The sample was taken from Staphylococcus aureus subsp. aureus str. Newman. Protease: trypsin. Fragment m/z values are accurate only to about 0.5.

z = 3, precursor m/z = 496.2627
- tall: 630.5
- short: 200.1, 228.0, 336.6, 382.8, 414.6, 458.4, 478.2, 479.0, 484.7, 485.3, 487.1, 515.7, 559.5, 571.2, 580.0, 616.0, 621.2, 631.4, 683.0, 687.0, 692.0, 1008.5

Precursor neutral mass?
1485.766 Da, which is the difference m/z − 1.00728 multiplied by 3.

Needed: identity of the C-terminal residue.
K, lysine.

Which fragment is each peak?
630.5 (y11 2+), 200.1 (a2), 228.0 (b2), 580.0 (y10 2+), 336.6 (y6 2+), 515.7 (y9 2+)

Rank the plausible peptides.
NITQDQDIHAVPK[Label:13C(6)15N(2)] (almost certain)

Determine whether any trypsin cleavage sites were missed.
No site was missed.

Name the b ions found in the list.
b2.

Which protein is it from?
UPF0457 protein SAV2173 (SAV2173, Q931G8), residues 30 to 42.

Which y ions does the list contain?
y6, y9, y10 and y11.